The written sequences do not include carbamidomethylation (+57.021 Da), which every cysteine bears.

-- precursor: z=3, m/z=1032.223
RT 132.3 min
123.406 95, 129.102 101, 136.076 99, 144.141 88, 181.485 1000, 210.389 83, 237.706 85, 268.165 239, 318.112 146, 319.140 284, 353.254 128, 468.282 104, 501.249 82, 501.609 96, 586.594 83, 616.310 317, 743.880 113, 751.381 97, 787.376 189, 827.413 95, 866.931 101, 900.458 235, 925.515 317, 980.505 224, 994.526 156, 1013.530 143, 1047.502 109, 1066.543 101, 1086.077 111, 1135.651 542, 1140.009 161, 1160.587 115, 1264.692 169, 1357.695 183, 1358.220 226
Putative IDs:
  LPGISETAMIFAGVDVTKEPIPVLPTVHY, probability 90%
Mods: none; Chemical formula: C144H228N32O41S; Calculated mass: 3093.6460 Da; Bond coverage: 12 of 28; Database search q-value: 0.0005; From protein: Succinate dehydrogenase [ubiquinone] flavoprotein subunit, mitochondrial (SDHA, P31040); Location: 380-408; Taxon: Homo sapiens; Order taken from the database: P2-G3, E6-M9, A12-K18, P20-I21, P22-L24, P25-V27, H28-Y29
Fragment annotation:
- 136.076: Y immonium
- 268.165: b3
- 319.140: y2
- 468.282: b5
- 501.249: y4-18
- 616.310: y5
- 900.458: b9
- 925.515: y8
- 980.505: b19(2+)
- 994.526: y28(3+)
- 1013.530: b10
- 1135.651: y10
- 1160.587: b11
- 1264.692: y11
- 1357.695: y25(2+)

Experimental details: The sample is from Homo sapiens. Conditions of this sample: strain: HEK293T; material: cells; genotype: overexpression of FLAG-tagged LARS; extract: anti-FLAG affinity purification, in-gel digest of LARS band. For digestion, trypsin was used. Note that the instrument was Orbitrap Eclipse.